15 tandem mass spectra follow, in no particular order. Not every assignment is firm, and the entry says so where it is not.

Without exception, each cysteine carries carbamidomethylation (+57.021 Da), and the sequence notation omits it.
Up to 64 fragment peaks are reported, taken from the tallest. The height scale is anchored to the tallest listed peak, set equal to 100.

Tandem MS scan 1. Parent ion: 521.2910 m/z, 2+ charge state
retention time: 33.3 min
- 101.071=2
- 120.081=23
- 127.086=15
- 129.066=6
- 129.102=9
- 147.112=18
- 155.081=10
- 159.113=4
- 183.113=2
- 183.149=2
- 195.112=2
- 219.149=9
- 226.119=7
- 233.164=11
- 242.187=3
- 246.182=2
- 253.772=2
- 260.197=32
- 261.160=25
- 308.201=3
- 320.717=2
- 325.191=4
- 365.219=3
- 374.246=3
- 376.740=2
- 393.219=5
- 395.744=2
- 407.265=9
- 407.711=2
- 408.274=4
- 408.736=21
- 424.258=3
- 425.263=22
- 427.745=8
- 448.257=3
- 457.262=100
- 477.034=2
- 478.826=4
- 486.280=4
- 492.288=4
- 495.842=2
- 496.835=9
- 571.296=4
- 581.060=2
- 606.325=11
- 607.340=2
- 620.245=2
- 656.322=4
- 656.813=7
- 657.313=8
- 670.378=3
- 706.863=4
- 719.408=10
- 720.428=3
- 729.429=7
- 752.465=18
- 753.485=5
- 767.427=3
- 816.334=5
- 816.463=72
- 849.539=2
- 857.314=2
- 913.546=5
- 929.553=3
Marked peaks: 147.112 [y1 +K] | 246.182 [y2 +V] | 393.219 [y3 +M[Oxidation]] | 492.288 [y4 +V] | 606.325 [y5 +N] | 719.408 [y6 +I] | 816.463 [y7 +P] | 408.736 [y7++] | 457.262 [y8++ +P] | 129.066 [b2 +AG] | 226.119 [b3 +P] | 129.102 [y1-H2O] | 752.465 [y7-CH4SO] | 376.740 [y7-CH4SO++] | 425.263 [y8-CH4SO++] | 101.071 [a2] | 127.086 [internal GP-CO] | 155.081 [internal GP] | 195.112 [internal PP] | 365.219 [internal GPPI] | 424.258 [internal PINV]
Best match: AGPPINVM[Oxidation]VK
Confidence in the match: very strong
Could also be: n/a
Mods: oxidation on M8
Formula: C46H80N12O13S
Monoisotopic mass: 1040.5689 Da
Explained intensity: 59%
From protein: Myosin-binding protein C, fast-type (MYBPC2, Q14324)
Precursor neutral mass: 1040.567 Da

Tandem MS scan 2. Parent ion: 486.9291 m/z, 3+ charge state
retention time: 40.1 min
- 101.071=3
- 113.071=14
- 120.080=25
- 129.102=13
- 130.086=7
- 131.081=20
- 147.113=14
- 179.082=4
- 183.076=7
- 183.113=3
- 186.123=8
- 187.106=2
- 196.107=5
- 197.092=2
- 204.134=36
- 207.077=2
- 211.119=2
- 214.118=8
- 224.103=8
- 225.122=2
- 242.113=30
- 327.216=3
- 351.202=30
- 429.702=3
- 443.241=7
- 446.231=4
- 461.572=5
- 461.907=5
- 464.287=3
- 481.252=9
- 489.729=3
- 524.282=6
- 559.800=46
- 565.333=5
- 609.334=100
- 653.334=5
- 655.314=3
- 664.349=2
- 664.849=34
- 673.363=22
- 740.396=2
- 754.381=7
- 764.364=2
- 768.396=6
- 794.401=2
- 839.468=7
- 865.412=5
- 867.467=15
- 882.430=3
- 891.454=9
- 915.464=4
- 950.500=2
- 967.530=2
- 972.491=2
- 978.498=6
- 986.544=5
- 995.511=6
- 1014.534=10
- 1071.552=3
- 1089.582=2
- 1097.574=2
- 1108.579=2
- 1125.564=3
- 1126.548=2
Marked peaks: 147.113 [y1 +K] | 204.134 [y2 +G] | 351.202 [y3 +F] | 464.287 [y4 +I] | 565.333 [y5 +T] | 794.401 [y8 +GGD] | 891.454 [y9 +P] | 446.231 [y9++] | 524.282 [y10++ +R] | 559.800 [y11++ +A] | 609.334 [y12++ +V] | 673.363 [y13++ +Q] | 242.113 [b2 +[Acetyl]-AQ] | 1108.579 [b11] | 129.102 [y1-H2O] | 130.086 [y1-NH3] | 186.123 [y2-H2O] | 187.106 [y2-NH3] | 664.849 [y13-NH3++] | 224.103 [b2-H2O] | 214.118 [a2] | 481.252 [precursor-NH3+++] | 101.071 [immonium Q] | 120.080 [immonium F]
Best match: [Acetyl]-AQVARPGGDTIFGK
Confidence in the match: very strong
Could also be: n/a
Mods: acetylation on the N-terminus
Formula: C64H103N19O20
Monoisotopic mass: 1457.7627 Da
Explained intensity: 69%
From protein: Adenosine 5'-monophosphoramidase HINT1 (HINT1, P49773)
Precursor neutral mass: 1457.765 Da

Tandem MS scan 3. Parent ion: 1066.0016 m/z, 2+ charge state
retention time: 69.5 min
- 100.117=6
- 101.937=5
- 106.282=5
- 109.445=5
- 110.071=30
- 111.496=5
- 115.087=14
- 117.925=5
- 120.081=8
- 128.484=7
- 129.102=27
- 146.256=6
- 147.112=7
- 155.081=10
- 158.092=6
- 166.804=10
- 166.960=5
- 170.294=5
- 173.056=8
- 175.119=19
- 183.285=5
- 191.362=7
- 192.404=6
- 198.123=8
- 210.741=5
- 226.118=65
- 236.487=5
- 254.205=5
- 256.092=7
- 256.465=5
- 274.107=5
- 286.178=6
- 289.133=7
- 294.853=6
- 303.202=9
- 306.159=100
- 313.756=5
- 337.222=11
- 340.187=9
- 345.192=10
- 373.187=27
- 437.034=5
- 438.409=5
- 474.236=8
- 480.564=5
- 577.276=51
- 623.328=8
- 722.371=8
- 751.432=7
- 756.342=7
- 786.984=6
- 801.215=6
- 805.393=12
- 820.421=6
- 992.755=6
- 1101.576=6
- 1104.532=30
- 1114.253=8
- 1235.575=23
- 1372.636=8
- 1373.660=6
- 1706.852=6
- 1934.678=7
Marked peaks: 175.119 [y1 +R] | 306.159 [y2 +M] | 577.276 [y5 +GVD] | 805.393 [y7 +ID] | 1104.532 [y10 +GEI] | 1235.575 [y11 +M] | 1372.636 [y12 +H] | 173.056 [b1 +[Carbamyl]-E] | 274.107 [b2 +T] | 158.092 [y1-NH3] | 289.133 [y2-NH3] | 256.092 [b2-H2O] | 198.123 [internal PQ-CO] | 226.118 [internal PQ] | 373.187 [internal PQF] | 474.236 [internal TPQF] | 623.328 [internal PQFLH] | 110.071 [immonium H] | 120.081 [immonium F]
Best match: [Carbamyl]-ETPQFLHMGEIIDGVDMR
Confidence in the match: very strong
Could also be: n/a
Mods: carbamylation on the N-terminus
Formula: C91H143N25O30S2
Monoisotopic mass: 2129.9874 Da
Explained intensity: 58%
From protein: Cell surface hyaluronidase CEMIP2 (CEMIP2, Q9UHN6)
Precursor neutral mass: 2129.989 Da

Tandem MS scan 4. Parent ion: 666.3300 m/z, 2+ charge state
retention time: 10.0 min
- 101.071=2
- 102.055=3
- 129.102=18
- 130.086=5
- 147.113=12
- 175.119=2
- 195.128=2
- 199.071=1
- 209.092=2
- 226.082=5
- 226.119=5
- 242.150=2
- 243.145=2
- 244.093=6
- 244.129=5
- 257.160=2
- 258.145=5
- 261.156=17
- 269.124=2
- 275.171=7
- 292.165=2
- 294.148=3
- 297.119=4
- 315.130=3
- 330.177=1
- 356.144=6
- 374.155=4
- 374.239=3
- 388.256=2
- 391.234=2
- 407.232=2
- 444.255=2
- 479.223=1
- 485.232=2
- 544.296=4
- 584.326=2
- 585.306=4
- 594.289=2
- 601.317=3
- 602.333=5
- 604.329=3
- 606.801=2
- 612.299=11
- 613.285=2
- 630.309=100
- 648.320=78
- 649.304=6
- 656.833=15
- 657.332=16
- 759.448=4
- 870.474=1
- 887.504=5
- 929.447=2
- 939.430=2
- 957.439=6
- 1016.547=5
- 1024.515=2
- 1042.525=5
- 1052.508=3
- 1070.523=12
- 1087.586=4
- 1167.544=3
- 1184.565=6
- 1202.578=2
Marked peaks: 147.113 [y1 +K] | 261.156 [y2 +N] | 374.239 [y3 +I] | 759.448 [y7] | 887.504 [y8 +Q] | 444.255 [y8++] | 1016.547 [y9 +E] | 1087.586 [y10 +A] | 544.296 [y10++] | 601.317 [y11++ +N] | 244.093 [b2 +EN] | 315.130 [b3 +A] | 957.439 [b9] | 479.223 [b9++] | 1070.523 [b10 +I] | 1184.565 [b11 +N] | 129.102 [y1-H2O] | 130.086 [y1-NH3] | 243.145 [y2-H2O] | 244.129 [y2-NH3] | 870.474 [y8-NH3] | 226.082 [b2-H2O] | 297.119 [b3-H2O] | 939.430 [b9-H2O] | 1052.508 [b10-H2O] | 1167.544 [b11-NH3] | 102.055 [a1] | 929.447 [a9] | 1042.525 [a10] | 656.833 [precursor-H2O++] | 657.332 [precursor-NH3++] | 101.071 [immonium Q]
Best match: ENAEQSRAAINK at M+1
Confidence in the match: strong
Could also be: n/a
Mods: none
Formula: C53H91N19O21
Monoisotopic mass: 1329.6637 Da
Explained intensity: 40%
From protein: Antithrombin-III (SERPINC1, P01008)
Precursor neutral mass: 1330.645 Da (M+1 peak)

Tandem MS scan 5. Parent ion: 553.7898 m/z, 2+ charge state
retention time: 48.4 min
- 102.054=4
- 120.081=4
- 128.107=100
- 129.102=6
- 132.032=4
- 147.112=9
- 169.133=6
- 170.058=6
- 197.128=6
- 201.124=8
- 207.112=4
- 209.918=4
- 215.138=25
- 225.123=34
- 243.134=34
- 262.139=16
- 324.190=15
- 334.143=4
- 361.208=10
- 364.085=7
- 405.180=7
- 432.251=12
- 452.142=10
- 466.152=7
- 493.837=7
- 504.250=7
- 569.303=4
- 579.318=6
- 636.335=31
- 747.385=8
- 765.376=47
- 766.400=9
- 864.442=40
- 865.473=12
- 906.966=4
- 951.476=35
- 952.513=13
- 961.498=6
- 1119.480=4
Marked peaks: 147.112 [y1 +K] | 262.139 [y2 +D] | 361.208 [y3 +V] | 579.318 [y5 +FA] | 636.335 [y6 +G] | 765.376 [y7 +E] | 864.442 [y8 +V] | 951.476 [y9 +S] | 243.134 [b2 +[Acetyl]-LS] | 129.102 [y1-H2O] | 225.123 [b2-H2O] | 324.190 [b3-H2O] | 128.107 [a1] | 215.138 [a2] | 102.054 [immonium E] | 120.081 [immonium F]
Best match: [Acetyl]-LSVEGFAVDK
Confidence in the match: very strong
Could also be: n/a
Mods: acetylation on the N-terminus
Formula: C50H79N11O17
Monoisotopic mass: 1105.5655 Da
Explained intensity: 72%
From protein: Puromycin-sensitive aminopeptidase (NPEPPS, P55786)
Precursor neutral mass: 1105.565 Da

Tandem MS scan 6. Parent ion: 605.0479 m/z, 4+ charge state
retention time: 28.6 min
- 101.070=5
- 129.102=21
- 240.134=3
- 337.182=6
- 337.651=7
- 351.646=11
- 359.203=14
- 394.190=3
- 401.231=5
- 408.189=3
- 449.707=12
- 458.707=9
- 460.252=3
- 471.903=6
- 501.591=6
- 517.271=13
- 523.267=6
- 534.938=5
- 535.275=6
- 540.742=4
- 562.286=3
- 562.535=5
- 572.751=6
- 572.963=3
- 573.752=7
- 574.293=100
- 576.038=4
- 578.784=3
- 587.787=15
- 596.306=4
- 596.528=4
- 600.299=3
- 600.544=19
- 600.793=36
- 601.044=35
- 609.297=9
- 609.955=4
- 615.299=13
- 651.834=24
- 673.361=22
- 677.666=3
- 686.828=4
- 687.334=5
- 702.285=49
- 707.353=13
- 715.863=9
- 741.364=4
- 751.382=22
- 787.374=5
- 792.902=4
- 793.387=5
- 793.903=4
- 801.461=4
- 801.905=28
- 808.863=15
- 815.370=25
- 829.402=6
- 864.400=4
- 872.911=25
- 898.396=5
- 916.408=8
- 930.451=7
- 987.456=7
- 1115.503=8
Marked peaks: 359.203 [y3 +PSR] | 460.252 [y4 +T] | 517.271 [y5 +G] | 574.293 [y6 +G] | 673.361 [y7 +V] | 337.182 [y7++] | 801.461 [y8 +K] | 401.231 [y8++] | 523.267 [y10++ +ED] | 587.787 [y11++ +E] | 651.834 [y12++ +K] | 715.863 [y13++ +Q] | 751.382 [y14++ +A] | 801.905 [y15++ +T] | 534.938 [y15+++] | 562.286 [y20++++] | 702.285 [b5] | 351.646 [b5++] | 815.370 [b6 +I] | 408.189 [b6++] | 916.408 [b7 +T] | 458.707 [b7++] | 987.456 [b8 +A] | 1115.503 [b9 +Q] | 686.828 [b11++ +KE] | 808.863 [b13++ +ED] | 872.911 [b14++ +K] | 615.299 [b15+++ +V] | 578.784 [y11-H2O++] | 707.353 [y13-NH3++] | 792.902 [y15-H2O++] | 793.387 [y15-NH3++] | 449.707 [b7-H2O++] | 864.400 [b14-NH3++] | 787.374 [a6] | 600.544 [precursor-H2O++++] | 600.793 [precursor-NH3++++] | 101.070 [immonium Q] | 535.275 [y15+++ iso1] | 562.535 [y20++++ iso1] | 601.044 [precursor-NH3++++ iso1] | 687.334 [b11++ iso1]
Best match: [Acetyl]-ERMDQITAQKEEDKVGGTPSR
Confidence in the match: very strong
Could also be: n/a
Mods: acetylation on the N-terminus
Formula: C98H165N31O38S
Monoisotopic mass: 2416.1653 Da
Explained intensity: 83%
From protein: Synaptopodin-2 (SYNPO2, Q9UMS6)
Precursor neutral mass: 2416.162 Da

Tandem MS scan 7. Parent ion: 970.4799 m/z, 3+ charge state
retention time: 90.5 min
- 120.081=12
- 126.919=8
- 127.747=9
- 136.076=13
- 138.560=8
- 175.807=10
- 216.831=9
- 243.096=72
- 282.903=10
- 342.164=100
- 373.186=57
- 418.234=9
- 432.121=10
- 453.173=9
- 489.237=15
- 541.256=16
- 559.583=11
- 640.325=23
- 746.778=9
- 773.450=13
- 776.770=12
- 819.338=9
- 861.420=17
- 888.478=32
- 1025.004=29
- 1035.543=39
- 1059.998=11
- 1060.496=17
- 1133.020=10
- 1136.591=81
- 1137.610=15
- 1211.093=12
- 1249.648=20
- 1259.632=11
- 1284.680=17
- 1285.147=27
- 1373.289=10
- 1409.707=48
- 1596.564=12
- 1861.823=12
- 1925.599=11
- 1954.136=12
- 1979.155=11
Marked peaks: 773.450 [y7] | 888.478 [y8 +D] | 1035.543 [y9 +F] | 1136.591 [y10 +T] | 1409.707 [y12 +CI] | 1025.004 [y19++] | 1211.093 [y22++ +PFQ] | 243.096 [b2 +[Acetyl]-EA] | 342.164 [b3 +V] | 489.237 [b4 +F] | 861.420 [b7 +PFQ] | 373.186 [internal PFQ] | 541.256 [internal PGSVAE] | 120.081 [immonium F]
Best match: [Acetyl]-EAVFPFQPGSVAEVCITFDQANLTVK
Confidence in the match: strong
Could also be: n/a
Mods: acetylation on the N-terminus
Formula: C132H201N31O41S
Monoisotopic mass: 2908.4317 Da
Explained intensity: 61%
From protein: Galectin-1 (LGALS1, P09382)
Precursor neutral mass: 2908.418 Da

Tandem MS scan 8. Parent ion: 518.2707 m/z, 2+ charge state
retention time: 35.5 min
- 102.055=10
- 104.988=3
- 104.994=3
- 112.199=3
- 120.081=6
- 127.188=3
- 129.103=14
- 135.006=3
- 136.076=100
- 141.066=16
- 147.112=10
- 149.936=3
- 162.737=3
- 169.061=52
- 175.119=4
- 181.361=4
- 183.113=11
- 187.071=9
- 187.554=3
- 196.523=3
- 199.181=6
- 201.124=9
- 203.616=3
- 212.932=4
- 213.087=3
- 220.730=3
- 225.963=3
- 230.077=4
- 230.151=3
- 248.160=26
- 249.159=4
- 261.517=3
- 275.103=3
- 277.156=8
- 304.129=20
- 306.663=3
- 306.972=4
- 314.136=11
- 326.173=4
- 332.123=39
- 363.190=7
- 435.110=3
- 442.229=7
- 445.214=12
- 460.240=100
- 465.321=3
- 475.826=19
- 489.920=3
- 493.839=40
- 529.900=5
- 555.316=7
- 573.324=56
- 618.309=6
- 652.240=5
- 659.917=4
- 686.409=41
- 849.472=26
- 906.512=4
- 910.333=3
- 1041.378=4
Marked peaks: 147.112 [y1 +K] | 248.160 [y2 +T] | 363.190 [y3 +D] | 460.240 [y4 +P] | 573.324 [y5 +L] | 686.409 [y6 +L] | 849.472 [y7 +Y] | 187.071 [b2 +[Acetyl]-SG] | 129.103 [y1-H2O] | 230.151 [y2-H2O] | 442.229 [y4-H2O] | 555.316 [y5-H2O] | 169.061 [b2-H2O] | 332.123 [b3-H2O] | 102.055 [a1] | 213.087 [internal PD] | 249.159 [internal YL-CO] | 277.156 [internal YL] | 314.136 [internal PDT] | 326.173 [internal LPD] | 136.076 [immonium Y]
Best match: [Acetyl]-SGYLLPDTK
Confidence in the match: very strong
Could also be: n/a
Mods: acetylation on the N-terminus
Formula: C47H74N10O16
Monoisotopic mass: 1034.5284 Da
Explained intensity: 69%
From protein: Endoplasmin (HSP90B1, P14625)
Precursor neutral mass: 1034.527 Da

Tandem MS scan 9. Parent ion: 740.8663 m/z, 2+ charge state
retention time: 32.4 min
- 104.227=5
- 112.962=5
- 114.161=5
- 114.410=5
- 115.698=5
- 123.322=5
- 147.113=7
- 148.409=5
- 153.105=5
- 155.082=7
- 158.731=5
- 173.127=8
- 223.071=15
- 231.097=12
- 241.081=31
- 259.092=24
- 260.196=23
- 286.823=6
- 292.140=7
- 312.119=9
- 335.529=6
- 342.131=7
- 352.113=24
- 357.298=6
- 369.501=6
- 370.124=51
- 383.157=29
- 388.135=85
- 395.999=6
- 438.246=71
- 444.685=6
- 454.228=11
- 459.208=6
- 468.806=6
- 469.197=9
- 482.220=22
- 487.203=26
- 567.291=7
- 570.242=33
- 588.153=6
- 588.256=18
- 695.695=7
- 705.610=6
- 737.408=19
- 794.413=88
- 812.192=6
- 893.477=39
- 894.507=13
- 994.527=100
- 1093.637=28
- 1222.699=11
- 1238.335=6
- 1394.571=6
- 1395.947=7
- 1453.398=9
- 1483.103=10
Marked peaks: 147.113 [y1 +K] | 438.246 [y4 +PGH] | 567.291 [y5 +E] | 737.408 [y7 +GL] | 794.413 [y8 +G] | 893.477 [y9 +V] | 994.527 [y10 +T] | 259.092 [b2 +[Acetyl]-ES] | 388.135 [b3 +E] | 487.203 [b4 +V] | 588.256 [b5 +T] | 241.081 [b2-H2O] | 370.124 [b3-H2O] | 469.197 [b4-H2O] | 570.242 [b5-H2O] | 231.097 [a2] | 459.208 [a4] | 155.082 [internal PG] | 292.140 [internal PGH]
Best match: [Acetyl]-ESEVTVGGLEPGHK
Confidence in the match: very strong
Could also be: n/a
Mods: acetylation on the N-terminus
Formula: C63H101N17O24
Monoisotopic mass: 1479.7205 Da
Explained intensity: 65%
From protein: Tenascin-X (TNXB, P22105)
Precursor neutral mass: 1479.718 Da

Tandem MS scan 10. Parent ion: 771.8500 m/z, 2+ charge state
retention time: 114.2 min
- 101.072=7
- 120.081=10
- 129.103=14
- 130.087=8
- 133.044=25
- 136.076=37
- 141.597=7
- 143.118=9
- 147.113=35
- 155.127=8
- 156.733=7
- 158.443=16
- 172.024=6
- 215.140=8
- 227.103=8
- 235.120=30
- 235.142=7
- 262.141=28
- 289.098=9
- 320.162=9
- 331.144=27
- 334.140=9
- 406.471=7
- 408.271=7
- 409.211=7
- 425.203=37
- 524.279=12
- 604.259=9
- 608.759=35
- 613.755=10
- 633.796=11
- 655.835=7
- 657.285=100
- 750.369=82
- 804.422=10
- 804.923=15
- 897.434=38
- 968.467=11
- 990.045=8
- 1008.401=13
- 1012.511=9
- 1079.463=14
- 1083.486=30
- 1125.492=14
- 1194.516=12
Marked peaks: 147.113 [y1 +K] | 262.141 [y2 +D] | 425.203 [y3 +Y] | 524.279 [y4 +V] | 750.369 [y6 +PE] | 897.434 [y7 +F] | 968.467 [y8 +A] | 1083.486 [y9 +D] | 331.144 [b3 +LGC] | 129.103 [y1-H2O] | 130.087 [y1-NH3] | 1194.516 [y10-NH3] | 143.118 [a2] | 227.103 [internal PE] | 289.098 [internal CQ] | 334.140 [internal DAF] | 604.259 [internal PEVYD] | 101.072 [immonium Q] | 120.081 [immonium F] | 133.044 [immonium C(cam)] | 136.076 [immonium Y]
Best match: LGCQDAFPEVYDK at M+1
Confidence in the match: moderate
Could also be: LGCQ[Deamidated]DAFPEVYDK (very weak)
From protein: Delta(24)-sterol reductase (DHCR24, Q15392)
Precursor neutral mass: 1541.685 Da (M+1 peak)

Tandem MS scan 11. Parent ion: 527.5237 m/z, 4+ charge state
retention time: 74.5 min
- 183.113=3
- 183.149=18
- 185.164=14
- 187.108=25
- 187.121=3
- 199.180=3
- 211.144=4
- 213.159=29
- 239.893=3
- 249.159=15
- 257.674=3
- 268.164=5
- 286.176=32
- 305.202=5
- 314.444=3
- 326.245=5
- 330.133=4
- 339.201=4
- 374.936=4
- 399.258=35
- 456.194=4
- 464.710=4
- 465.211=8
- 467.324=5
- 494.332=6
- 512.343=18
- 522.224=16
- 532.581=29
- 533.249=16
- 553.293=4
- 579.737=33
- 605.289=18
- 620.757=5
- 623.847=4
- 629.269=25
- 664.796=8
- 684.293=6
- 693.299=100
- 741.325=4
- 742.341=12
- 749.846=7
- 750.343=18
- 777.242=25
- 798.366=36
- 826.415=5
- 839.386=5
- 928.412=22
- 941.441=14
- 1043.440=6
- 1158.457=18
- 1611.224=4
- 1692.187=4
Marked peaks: 605.289 [y5] | 742.341 [y6 +H] | 928.412 [y8 +GE] | 464.710 [y8++] | 1043.440 [y9 +D] | 522.224 [y9++] | 1158.457 [y10 +D] | 579.737 [y10++] | 629.269 [y11++ +V] | 664.796 [y12++ +A] | 693.299 [y13++ +G] | 749.846 [y14++ +L] | 798.366 [y15++ +P] | 532.581 [y15+++] | 187.108 [b2 +SV] | 286.176 [b3 +V] | 399.258 [b4 +L] | 512.343 [b5 +I] | 456.194 [y8-NH3++] | 620.757 [y11-NH3++] | 684.293 [y13-H2O++] | 741.325 [y14-NH3++] | 268.164 [b3-H2O] | 494.332 [b5-H2O] | 183.149 [internal IP-CO] | 185.164 [internal VL-CO] | 211.144 [internal IP] | 213.159 [internal VL] | 326.245 [internal VLI] | 339.201 [internal PLGA]
Best match: SVVLIPLGAVDDGEHSQNEK
Confidence in the match: very strong
Could also be: n/a
Mods: none
Formula: C90H147N25O33
Monoisotopic mass: 2106.0593 Da
Explained intensity: 78%
From protein: Beta-Ala-His dipeptidase (CNDP1, Q96KN2)
Precursor neutral mass: 2106.066 Da

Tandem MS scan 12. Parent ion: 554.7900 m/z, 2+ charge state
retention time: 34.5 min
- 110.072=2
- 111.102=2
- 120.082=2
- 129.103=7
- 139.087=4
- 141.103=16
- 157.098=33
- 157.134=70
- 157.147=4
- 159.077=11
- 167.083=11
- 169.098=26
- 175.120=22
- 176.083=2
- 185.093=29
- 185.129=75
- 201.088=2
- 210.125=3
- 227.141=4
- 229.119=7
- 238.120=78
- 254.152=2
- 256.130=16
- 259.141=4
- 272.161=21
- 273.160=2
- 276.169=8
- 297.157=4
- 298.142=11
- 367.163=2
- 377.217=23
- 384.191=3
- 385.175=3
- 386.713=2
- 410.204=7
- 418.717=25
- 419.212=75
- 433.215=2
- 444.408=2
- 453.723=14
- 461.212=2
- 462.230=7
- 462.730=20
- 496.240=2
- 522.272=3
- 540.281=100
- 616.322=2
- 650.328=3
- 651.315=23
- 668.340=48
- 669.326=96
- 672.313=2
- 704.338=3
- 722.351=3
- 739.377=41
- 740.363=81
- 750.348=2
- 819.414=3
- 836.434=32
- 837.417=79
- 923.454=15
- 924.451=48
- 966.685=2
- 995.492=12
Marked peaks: 175.120 [y1 +R] | 276.169 [y2 +T] | 377.217 [y3 +T] | 540.281 [y4 +Y] | 669.326 [y5 +Q[Deamidated]] | 740.363 [y6 +A] | 837.417 [y7 +P] | 419.212 [y7++] | 924.451 [y8 +S] | 462.730 [y8++] | 995.492 [y9 +A] | 185.129 [b2 +LA] | 272.161 [b3 +S] | 259.141 [y2-NH3] | 522.272 [y4-H2O] | 651.315 [y5-H2O] | 722.351 [y6-H2O] | 819.414 [y7-H2O] | 410.204 [y7-H2O++] | 453.723 [y8-H2O++] | 254.152 [b3-H2O] | 157.134 [a2] | 141.103 [internal PA-CO] | 157.098 [internal SP-CO] | 159.077 [internal AS] | 167.083 [internal SP-H2O] | 169.098 [internal PA] | 185.093 [internal SP] | 201.088 [internal AQ[Deamidated]] | 238.120 [internal ASP-H2O] | 256.130 [internal ASP] | 298.142 [internal PAQ[Deamidated]] | 385.175 [internal SPAQ[Deamidated]]
Best match: LASPAQ[Deamidated]YTTR
Confidence in the match: very strong
Could also be: n/a
Mods: deamidation on Q6
Formula: C48H77N13O17
Monoisotopic mass: 1107.5560 Da
Explained intensity: 81%
From protein: Chymotrypsin-like protease CTRL-1 (CTRL, P40313)
Precursor neutral mass: 1107.565 Da

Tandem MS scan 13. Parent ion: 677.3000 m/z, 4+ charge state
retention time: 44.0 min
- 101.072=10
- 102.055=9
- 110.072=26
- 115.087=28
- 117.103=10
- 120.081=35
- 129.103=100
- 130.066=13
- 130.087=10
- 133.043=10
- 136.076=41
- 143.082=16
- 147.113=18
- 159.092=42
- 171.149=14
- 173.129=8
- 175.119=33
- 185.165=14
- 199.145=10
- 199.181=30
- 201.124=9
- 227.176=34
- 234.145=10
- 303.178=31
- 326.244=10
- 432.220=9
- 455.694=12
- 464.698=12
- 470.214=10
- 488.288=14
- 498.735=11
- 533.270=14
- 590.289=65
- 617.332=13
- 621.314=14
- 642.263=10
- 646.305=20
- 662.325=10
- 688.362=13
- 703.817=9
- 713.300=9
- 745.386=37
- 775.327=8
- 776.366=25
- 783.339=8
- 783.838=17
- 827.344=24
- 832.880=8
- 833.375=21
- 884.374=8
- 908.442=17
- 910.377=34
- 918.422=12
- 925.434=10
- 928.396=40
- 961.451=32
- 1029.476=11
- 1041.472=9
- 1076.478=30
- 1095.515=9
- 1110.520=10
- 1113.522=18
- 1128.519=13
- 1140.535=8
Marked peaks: 175.119 [y1 +R] | 303.178 [y2 +Q] | 432.220 [y3 +E] | 533.270 [y4 +T] | 590.289 [y5 +G] | 776.366 [y6 +W] | 961.451 [y9 +GGA] | 1076.478 [y10 +D] | 646.305 [y12++ +SK] | 703.817 [y13++ +N[Deamidated]] | 783.838 [y14++ +C] | 833.375 [y15++ +V] | 470.214 [b4] | 642.263 [b6 +GD] | 713.300 [b7 +A] | 827.344 [b8 +N] | 928.396 [b9 +T] | 464.698 [b9++] | 1041.472 [b10 +I] | 1140.535 [b11 +V] | 775.327 [y14-NH3++] | 910.377 [b9-H2O] | 455.694 [b9-H2O++] | 101.072 [immonium Q] | 102.055 [immonium E] | 110.072 [immonium H] | 120.081 [immonium F] | 133.043 [immonium C(cam)] | 159.092 [immonium W]
Best match: FNAHGDANTIVCN[Deamidated]SKDGGAWGTEQR
Confidence in the match: strong
Could also be: n/a
Mods: deamidation on N13
Formula: C112H168N36O41S
Monoisotopic mass: 2705.1888 Da
Explained intensity: 50%
From protein: Galectin-1 (LGALS1, P09382)
Precursor neutral mass: 2705.171 Da

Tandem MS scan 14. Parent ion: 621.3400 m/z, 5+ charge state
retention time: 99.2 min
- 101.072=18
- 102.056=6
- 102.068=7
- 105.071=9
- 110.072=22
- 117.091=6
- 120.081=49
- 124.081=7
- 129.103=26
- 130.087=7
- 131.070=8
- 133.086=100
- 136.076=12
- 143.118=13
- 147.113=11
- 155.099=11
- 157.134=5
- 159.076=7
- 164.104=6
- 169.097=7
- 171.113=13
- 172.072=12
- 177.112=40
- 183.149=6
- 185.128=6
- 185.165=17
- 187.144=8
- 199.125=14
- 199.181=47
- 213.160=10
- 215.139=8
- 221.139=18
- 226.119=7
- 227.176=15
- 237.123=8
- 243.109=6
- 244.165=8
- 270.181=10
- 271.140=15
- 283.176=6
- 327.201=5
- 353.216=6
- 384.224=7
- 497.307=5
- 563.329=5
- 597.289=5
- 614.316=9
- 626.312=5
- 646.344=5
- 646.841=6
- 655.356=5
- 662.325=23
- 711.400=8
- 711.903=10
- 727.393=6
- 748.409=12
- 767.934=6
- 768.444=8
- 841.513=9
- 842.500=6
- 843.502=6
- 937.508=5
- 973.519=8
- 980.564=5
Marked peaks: 147.113 [y1 +K] | 843.502 [y7] | 980.564 [y8 +H] | 711.400 [y12++] | 767.934 [y13++ +I] | 614.316 [b5] | 727.393 [b6 +L] | 129.103 [y1-H2O] | 130.087 [y1-NH3] | 646.344 [y11-NH3++] | 937.508 [y16-H2O++] | 353.216 [b3-H2O] | 177.112 [b3-H2O++] | 597.289 [b5-NH3] | 101.072 [immonium Q] | 102.056 [immonium E] | 110.072 [immonium H] | 646.841 [y11-NH3++ iso1] | 711.903 [y12++ iso1]
Best match: KLEDQLQGGQLEEVILQAEHELNLARK at M+1
Confidence in the match: strong
Could also be: n/a
Mods: none
Formula: C134H225N39O45
Monoisotopic mass: 3100.6517 Da
Explained intensity: 27%
From protein: NADH dehydrogenase [ubiquinone] 1 alpha subcomplex subunit 5 (NDUFA5, Q16718)
Precursor neutral mass: 3101.664 Da (M+1 peak)

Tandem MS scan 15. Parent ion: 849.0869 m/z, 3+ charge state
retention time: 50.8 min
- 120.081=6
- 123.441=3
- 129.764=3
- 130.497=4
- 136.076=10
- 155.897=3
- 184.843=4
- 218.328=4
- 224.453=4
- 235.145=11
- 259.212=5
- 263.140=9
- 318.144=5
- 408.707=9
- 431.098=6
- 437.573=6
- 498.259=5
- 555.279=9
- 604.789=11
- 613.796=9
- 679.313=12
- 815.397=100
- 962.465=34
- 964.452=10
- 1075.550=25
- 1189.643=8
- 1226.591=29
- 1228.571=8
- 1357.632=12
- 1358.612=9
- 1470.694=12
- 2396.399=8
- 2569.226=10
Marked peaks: 498.259 [y4] | 555.279 [y5 +G] | 815.397 [y7 +PY] | 962.465 [y8 +F] | 1075.550 [y9 +L] | 263.140 [b2 +VY] | 1226.591 [b10] | 613.796 [b10++] | 1357.632 [b11 +M] | 679.313 [b11++] | 604.789 [b10-H2O++] | 235.145 [a2] | 318.144 [internal PYG] | 120.081 [immonium F] | 136.076 [immonium Y]
Best match: VYITFHSYSQMLLFPYGYTSK
Confidence in the match: strong
Could also be: n/a
Mods: none
Formula: C123H173N25O32S
Monoisotopic mass: 2544.2399 Da
Explained intensity: 72%
From protein: Mast cell carboxypeptidase A (CPA3, P15088)
Precursor neutral mass: 2544.239 Da

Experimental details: The origin of the sample is Homo sapiens. Cleavage enzyme: trypsin. Fragmentation mode: HCD.